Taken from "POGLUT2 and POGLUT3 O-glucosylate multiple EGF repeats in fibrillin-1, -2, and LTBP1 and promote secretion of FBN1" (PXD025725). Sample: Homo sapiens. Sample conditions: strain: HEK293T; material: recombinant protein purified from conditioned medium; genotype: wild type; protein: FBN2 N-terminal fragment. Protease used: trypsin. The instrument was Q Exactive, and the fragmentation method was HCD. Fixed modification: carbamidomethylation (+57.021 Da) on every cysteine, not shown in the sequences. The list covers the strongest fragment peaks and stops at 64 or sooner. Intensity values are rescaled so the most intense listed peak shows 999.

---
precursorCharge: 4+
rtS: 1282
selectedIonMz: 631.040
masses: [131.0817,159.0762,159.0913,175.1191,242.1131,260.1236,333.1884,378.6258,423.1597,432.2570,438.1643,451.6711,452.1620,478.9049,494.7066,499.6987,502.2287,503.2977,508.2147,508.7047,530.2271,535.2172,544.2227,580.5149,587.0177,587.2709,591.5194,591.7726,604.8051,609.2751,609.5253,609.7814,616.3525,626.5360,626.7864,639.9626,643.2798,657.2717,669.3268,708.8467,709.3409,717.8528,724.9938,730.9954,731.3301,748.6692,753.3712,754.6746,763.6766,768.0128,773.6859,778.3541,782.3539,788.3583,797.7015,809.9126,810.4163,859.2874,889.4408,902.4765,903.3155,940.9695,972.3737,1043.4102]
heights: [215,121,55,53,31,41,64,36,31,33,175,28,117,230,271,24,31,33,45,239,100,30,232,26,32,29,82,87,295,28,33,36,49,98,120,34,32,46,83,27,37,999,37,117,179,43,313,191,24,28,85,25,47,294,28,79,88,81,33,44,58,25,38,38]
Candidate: SATAGSEGGFLAPEYREEGAAVASR with a calcium ion in place of two protons (+37.947 Da); the site is not settled
Reliability: 90%
Not ruled out: nothing close
Taxon: Homo sapiens | Measured neutral mass: 2520.131 Da
Annotation: 131.0817 = a_2; 159.0762 = b_2; 175.1191 = y_1; 242.1131 = b_3-H2O; 260.1236 = b_3; 333.1884 = y_3; 432.2570 = y_4; 478.9049 = y_13^3; 503.2977 = y_5; 591.5194 = y_23^4; 591.7726 = y_23^4+i; 604.8051 = y_11^2; 609.2751 = y_24^4; 609.5253 = y_24^4+i; 609.7814 = y_24^4+2i; 626.5360 = p-H2O^4; 626.7864 = p-NH3^4; 669.3268 = y_12^2; 708.8467 = y_13-H2O^2; 709.3409 = y_13-NH3^2; 717.8528 = y_13^2; 730.9954 = y_21^3; 731.3301 = y_21^3+i; 753.3712 = y_14^2; 754.6746 = y_22^3; 788.3583 = y_23^3; 809.9126 = y_15^2; 810.4163 = y_15^2+i; 889.4408 = y_9; 903.3155 = b_10